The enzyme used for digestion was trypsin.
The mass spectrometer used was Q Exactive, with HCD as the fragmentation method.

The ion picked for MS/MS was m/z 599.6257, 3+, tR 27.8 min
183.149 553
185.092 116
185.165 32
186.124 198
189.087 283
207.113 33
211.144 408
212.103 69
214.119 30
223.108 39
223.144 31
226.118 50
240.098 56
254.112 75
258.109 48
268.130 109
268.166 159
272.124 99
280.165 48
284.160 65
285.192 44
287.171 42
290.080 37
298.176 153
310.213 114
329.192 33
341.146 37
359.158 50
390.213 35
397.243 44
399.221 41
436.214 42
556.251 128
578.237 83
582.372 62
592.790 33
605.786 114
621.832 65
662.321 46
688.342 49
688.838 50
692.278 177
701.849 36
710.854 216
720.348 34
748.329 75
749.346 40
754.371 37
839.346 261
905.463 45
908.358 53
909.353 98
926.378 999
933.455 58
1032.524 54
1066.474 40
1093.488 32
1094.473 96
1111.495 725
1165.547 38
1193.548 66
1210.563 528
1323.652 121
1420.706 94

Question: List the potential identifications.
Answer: TSTSPIVK[Carbamidomethyl]SFNRNEC[Carbamidomethyl]
Assignment confidence: probable
Other contenders: none

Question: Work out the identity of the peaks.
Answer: int. PI-CO at 183.15; int. SP at 185.09; b(2)+ at 189.09; int. PI at 211.14; b(3)-H2O+ at 272.12; int. SPI-H2O at 280.17; int. VK[Carbamidomethyl] at 285.19; y(2)-H2O+ at 290.08; int. SPI at 298.18; int. PIV at 310.21; b(4)-H2O+ at 359.16; int. SPIV at 397.24; int. TSPI at 399.22; y(8)++ at 556.25; y(4)+ at 578.24; y(9)++ at 605.79; y(10)++ at 662.32; y(5)+ at 692.28; y(11)-H2O++ at 701.85; y(11)++ at 710.85; y(12)++ at 754.37; y(6)+ at 839.35; y(7)-NH3+ at 909.35; y(7)+ at 926.38; y(8)-H2O+ at 1093.49; y(8)-NH3+ at 1094.47; y(8)+ at 1111.50; y(9)+ at 1210.56; y(10)+ at 1323.65; y(11)+ at 1420.71